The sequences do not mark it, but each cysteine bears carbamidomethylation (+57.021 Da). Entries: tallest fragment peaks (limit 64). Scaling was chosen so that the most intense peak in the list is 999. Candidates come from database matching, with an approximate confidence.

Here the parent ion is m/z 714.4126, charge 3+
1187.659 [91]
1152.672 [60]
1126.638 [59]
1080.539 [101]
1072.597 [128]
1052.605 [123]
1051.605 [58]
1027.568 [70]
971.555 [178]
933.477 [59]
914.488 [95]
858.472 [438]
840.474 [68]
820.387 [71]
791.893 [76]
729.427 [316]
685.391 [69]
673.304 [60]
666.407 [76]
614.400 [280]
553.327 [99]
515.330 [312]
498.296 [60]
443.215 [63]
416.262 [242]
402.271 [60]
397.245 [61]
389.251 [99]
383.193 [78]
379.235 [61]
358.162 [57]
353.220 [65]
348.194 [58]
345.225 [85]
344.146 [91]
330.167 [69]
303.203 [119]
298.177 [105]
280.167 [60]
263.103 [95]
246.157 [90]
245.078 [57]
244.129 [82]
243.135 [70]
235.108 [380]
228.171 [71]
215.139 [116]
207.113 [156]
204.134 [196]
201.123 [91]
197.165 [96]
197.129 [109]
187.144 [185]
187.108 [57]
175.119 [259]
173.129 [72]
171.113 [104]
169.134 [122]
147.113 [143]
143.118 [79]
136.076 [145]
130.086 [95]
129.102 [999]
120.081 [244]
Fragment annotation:
* 175.12 = y1 +R
* 246.16 = y2 +A
* 345.23 = y3 +V
* 416.26 = y4 +A
* 515.33 = y5 +V
* 614.40 = y6 +V
* 729.43 = y7 +D
* 858.47 = y8 +E
* 971.56 = y9 +I
* 1072.60 = y10 +T
* 228.17 = b2 +VK
* 204.13 = b4-17(2+)
* 1052.61 = b11-17
* 1152.67 = b12-18
* 280.17 = int(PVT-18)
* 298.18 = int(PVT)
* 344.15 = int(EDV)
* 358.16 = int(IED)
* 397.25 = int(PVTV)
* 443.22 = int(EDVV)
* 498.30 = int(PVTVT)
Possible identities:
#1 VKPVTVTGSSLTIEDVVAVAR | 98%
Theoretical neutral mass: 2140.2103 Da
Cleavages seen: 11 of 20
Source protein: Histidine ammonia-lyase (hutH, Q73Q56)
Residues whose order the peaks leave open: V1-K2, P3-L11

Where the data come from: The specimen is from Treponema denticola ATCC 35405. Recorded for this sample: strain: ATCC 35405. The protease here was trypsin. Recorded with HCD fragmentation (instrument: Q Exactive).